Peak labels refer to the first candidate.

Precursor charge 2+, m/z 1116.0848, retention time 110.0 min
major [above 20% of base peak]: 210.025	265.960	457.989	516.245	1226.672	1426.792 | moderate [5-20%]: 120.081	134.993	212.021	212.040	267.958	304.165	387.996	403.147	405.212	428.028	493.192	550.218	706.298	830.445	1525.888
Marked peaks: y7 = 830.45, y11 = 1226.67, y13 = 1426.79, b2 = 304.17, b3 = 405.21, b6 = 706.30, b4-H2O = 516.25, int(TEDG) = 403.15, int(FTED) = 493.19, F immonium = 120.08
Best match: [Carbamyl]-IFTEDGVSIPVTVIEVEANR
Estimated confidence: about even, 40%
Lower-ranked matches: none of these, about even, 60%
Observed mass: 2230.155 Da

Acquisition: enzyme=trypsin. What were the spectra measured on? Q Exactive Plus.